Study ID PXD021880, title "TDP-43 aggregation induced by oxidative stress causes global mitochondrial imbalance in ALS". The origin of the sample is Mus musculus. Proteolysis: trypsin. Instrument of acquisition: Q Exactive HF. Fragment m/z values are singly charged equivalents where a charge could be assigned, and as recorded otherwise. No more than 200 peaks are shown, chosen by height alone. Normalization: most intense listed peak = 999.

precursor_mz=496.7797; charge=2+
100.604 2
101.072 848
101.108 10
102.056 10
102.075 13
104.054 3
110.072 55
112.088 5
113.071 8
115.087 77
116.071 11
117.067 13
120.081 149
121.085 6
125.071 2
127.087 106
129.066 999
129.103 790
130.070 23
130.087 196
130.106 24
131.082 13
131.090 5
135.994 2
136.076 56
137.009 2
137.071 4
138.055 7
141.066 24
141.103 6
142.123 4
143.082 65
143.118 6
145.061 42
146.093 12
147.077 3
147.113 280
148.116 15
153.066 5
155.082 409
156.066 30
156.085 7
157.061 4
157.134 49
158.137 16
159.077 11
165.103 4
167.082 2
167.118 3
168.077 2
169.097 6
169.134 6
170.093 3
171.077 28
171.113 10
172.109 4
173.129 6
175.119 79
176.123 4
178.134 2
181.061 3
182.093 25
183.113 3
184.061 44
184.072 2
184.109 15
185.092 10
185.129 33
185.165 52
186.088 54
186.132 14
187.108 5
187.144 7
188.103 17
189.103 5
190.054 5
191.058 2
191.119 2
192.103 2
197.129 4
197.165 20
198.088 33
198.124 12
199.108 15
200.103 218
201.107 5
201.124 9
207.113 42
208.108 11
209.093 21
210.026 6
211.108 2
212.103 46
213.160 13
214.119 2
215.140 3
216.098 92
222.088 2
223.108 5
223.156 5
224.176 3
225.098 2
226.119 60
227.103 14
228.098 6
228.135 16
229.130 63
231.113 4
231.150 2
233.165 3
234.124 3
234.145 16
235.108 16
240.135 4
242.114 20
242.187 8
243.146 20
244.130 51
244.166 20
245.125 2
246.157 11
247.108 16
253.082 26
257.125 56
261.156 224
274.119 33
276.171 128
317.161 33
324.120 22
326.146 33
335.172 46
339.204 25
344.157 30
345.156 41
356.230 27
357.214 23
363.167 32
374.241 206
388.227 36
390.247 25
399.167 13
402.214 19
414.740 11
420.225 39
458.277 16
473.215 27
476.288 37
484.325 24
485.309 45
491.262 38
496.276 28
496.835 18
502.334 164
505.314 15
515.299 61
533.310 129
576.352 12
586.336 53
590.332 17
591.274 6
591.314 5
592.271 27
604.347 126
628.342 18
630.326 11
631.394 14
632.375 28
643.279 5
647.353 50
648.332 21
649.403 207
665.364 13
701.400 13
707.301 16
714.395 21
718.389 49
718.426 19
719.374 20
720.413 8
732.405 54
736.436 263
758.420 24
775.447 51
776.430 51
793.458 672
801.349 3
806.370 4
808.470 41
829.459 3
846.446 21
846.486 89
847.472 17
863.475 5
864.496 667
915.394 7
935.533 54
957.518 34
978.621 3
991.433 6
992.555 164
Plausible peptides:
1) GAAGSFKLNK | almost certain, 99%
Elemental formula: C44H73N13O13
Explained intensity: 73%
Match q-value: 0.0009
Protein match: Histone H1.1 (H1-1, P43275)
Taxon: Mus musculus
Neutral mass: 991.545 Da
Termini: one end was not made by the enzyme
Stretches of unproven order: none
Marked peaks: 101.072 a2, 101.108 immonium K, 102.075 a2 isotope, 115.087 internal AA-28, 117.067 internal GS-28, 120.081 immonium F, 121.085 immonium F isotope, 129.066 b2, 129.103 y1-18, 130.070 b2 isotope, 130.087 y1-17, 130.106 y1-18 isotope, 131.090 y1-17 isotope, 143.082 internal AA, 145.061 internal GS, 147.113 y1, 148.116 y1 isotope, 172.109 a3, 182.093 b3-18, 198.088 internal AGS-18, 200.103 b3, 201.107 b3 isotope, 207.113 internal SF-28, 216.098 internal AGS, 228.135 internal LN, 229.130 a4, 235.108 internal SF, 242.187 internal KL, 243.146 y2-18, 244.130 y2-17, 257.125 b4, 261.156 y2, 276.171 internal FK, 326.146 b5-18, 344.157 b5, 356.230 y3-18, 357.214 y3-17, 363.167 internal AGSF, 374.241 y3, 388.227 y7-18^2+, 420.225 internal GSFK, 473.215 b6-18, 476.288 internal SFKL, 484.325 y4-18, 485.309 y4-17, 502.334 y4, 632.375 y5-17, 649.403 y5, 714.395 b8-18, 718.426 y6-18, 732.405 b8, 736.436 y6, 775.447 y7-18, 776.430 y7-17, 793.458 y7, 846.446 b9, 846.486 y8-18, 847.472 y8-17, 864.496 y8, 935.533 y9, 992.555 prec